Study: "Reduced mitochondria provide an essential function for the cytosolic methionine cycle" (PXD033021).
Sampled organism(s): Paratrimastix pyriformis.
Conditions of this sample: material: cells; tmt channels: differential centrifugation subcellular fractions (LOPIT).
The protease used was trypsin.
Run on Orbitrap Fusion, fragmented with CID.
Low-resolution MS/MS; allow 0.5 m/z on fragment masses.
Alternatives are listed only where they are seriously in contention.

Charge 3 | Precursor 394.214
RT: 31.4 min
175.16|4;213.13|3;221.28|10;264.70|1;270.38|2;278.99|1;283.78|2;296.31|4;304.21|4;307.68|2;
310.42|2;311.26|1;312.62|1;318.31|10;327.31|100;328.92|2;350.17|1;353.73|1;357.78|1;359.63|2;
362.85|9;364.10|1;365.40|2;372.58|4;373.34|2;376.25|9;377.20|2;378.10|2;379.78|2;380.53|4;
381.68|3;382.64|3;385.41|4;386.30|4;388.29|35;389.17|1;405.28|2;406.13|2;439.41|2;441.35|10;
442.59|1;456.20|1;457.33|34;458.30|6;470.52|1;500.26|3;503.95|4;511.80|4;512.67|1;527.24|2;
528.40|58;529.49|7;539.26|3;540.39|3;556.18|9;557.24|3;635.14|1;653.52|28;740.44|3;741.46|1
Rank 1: (tmt)-GVAAPDHER
Confidence: 0.99
PTMs: a TMT 6/10/11-plex tag on the N-terminus
Elemental formula: C47[13C]4H82N15[15N]O16
Theoretical neutral mass: 1179.6199 Da
Cleavages seen: 7 of 8
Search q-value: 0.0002
Neutral mass: 1179.620 Da
Fragment assignments:
y5++ 327.31
b4+ 528.40
precursor-H2O+++ 388.29
b3+ 457.33
y5+ 653.52
y5-H2O++ 318.31
y3++ 221.28
y3+ 441.35
y6++ 362.85
y4+ 556.18
b4+ isotope 529.49
b3+ isotope 458.30
y1+ 175.16
y2+ 304.21
b8++ 503.95
b2+ 386.30
y4-NH3+ 539.26
b6+ 740.44
y4+ isotope 557.24
b6+ isotope 741.46